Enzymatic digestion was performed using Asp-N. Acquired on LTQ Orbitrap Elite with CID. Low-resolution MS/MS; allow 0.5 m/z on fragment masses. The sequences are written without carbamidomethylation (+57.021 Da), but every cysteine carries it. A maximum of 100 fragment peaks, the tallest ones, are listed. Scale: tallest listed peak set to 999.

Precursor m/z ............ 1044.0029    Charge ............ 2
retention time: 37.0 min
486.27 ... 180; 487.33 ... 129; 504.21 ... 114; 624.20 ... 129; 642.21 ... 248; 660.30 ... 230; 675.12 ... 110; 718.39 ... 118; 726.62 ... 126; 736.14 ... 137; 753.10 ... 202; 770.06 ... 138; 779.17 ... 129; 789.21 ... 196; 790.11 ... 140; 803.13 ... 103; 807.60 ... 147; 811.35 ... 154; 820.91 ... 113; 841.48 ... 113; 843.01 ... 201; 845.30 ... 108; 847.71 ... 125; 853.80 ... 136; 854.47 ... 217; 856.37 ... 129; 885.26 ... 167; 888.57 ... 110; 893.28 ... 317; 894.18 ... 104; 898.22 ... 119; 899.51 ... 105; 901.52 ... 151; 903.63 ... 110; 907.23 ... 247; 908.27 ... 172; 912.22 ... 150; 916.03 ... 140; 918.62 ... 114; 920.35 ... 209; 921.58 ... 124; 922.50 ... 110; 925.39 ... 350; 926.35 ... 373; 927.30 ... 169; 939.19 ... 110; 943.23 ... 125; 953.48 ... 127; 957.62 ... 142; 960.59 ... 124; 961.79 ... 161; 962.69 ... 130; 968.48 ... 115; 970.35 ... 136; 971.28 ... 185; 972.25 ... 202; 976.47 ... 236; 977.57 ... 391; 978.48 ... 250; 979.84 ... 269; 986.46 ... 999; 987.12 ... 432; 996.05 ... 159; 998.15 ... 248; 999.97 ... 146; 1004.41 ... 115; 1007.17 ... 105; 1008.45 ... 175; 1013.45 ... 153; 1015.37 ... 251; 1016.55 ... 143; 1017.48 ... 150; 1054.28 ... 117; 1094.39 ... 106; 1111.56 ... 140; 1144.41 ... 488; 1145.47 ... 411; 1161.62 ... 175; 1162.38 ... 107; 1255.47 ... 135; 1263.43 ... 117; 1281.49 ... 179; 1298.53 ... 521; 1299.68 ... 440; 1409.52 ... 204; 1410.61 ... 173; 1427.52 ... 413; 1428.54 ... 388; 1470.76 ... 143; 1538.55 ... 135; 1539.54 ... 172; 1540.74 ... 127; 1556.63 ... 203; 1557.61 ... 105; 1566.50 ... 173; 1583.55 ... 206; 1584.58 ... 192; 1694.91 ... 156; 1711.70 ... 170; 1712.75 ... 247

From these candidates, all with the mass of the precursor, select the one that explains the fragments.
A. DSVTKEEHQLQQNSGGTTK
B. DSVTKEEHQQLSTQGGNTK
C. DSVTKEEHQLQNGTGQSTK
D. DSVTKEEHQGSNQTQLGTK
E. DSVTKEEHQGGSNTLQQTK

It's E: DSVTKEEHQGGSNTLQQTK.

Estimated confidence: very high
Peak labels: 504.21 = y4, 718.39 = y6, 976.47 = y9, 1161.62 = y11, 1298.53 = y12, 1427.52 = y13, 1556.63 = y14, 843.01 = y15++, 893.28 = y16++, 986.46 = y18++, 660.30 = b6, 789.21 = b7, 926.35 = b8, 1054.28 = b9, 1111.56 = b10, 1255.47 = b12, 1470.76 = b14, 1583.55 = b15, 1711.70 = b16, 977.57 = y18-H2O++, 642.21 = b6-H2O, 1094.39 = b10-NH3, 927.30 = b8 M+1, 1299.68 = y12 M+1, 1428.54 = y13 M+1, 1557.61 = y14 M+1, 1584.58 = b15 M+1